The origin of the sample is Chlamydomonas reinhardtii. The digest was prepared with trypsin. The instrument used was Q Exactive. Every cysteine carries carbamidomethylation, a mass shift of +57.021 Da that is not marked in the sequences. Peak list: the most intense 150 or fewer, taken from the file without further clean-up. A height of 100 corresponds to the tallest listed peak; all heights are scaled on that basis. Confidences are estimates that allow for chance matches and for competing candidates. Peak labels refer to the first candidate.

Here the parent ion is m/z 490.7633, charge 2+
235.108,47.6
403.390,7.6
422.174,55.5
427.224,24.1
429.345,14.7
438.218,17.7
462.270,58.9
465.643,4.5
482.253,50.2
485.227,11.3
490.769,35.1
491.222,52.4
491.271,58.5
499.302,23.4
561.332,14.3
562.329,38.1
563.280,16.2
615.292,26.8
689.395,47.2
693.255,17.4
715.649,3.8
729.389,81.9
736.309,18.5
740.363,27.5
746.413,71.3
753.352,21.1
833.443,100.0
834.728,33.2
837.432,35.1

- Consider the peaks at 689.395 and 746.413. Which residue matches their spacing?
  Delta = 57.018; match: glycine (G) (residue mass 57.021).

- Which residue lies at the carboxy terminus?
  Arginine [R].

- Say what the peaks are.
  235.108 b2+, 462.270 y4+, 482.253 precursor-NH3++, 561.332 y5+, 689.395 y6+, 729.389 y7-NH3+, 746.413 y7+, 833.443 y8+

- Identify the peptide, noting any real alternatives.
  FSGQVSTVR (prob. 99%)

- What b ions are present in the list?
  b2.

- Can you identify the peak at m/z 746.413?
  The ion observed at m/z 746.413 is y7+. It represents the last 7 residues (GQVSTVR), charge 1+.

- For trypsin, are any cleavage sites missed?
  Missed sites: 0.

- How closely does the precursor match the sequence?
  The mass error is +3.4 ppm, as the calculated m/z is 490.7616.